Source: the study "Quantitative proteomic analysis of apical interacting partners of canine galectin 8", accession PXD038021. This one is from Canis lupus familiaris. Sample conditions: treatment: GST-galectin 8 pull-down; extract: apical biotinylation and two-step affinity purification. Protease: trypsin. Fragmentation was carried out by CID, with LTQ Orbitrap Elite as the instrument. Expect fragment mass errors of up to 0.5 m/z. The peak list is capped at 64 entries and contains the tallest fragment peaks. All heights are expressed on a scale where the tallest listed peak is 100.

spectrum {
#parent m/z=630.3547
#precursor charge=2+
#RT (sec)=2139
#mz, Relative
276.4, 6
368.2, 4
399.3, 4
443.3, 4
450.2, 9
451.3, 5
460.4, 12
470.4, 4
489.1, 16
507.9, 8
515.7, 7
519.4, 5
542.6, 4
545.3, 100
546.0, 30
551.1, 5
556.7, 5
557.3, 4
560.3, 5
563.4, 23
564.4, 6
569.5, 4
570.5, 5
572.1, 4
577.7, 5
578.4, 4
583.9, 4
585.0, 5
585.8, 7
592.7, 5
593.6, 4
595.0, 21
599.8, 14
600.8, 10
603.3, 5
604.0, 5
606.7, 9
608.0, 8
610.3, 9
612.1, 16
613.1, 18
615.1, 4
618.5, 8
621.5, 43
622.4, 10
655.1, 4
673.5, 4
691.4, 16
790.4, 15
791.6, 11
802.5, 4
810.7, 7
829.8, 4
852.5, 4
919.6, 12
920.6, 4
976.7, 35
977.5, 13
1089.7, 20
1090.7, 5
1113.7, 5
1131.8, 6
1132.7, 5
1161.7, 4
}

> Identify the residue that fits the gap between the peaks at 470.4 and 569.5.
gap=99.1; residue=valine (V); residue mass=99.1

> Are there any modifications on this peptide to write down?
Yes. Modification entry: propionamide on C9.

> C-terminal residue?
Lysine (K)

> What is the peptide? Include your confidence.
{"AVLGEVKLC[Propionamide]EK": "90%"}

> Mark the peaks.
y9^2 or y4-H2O (545.3); prec-H2O^2 (621.5); y8 (976.7); y4 (563.4); y10^2 (595.0); y9 (1089.7); y8^2 (489.1); y5 (691.4); y6 (790.4); y8+i (977.5); y7 (919.6); y7^2 (460.4); y3 (450.2); b8 (810.7); y2 (276.4); y4+i (564.4); y9+i (1090.7); b10 (1113.7); b5 (470.4); y5-H2O (673.5); y7+i (920.6); b6 (569.5)

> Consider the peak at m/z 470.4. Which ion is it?
m/z 470.4 = b5; the first 5 residues (AVLGE), charge 1+.

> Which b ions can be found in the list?
b5, b6, b8 and b10.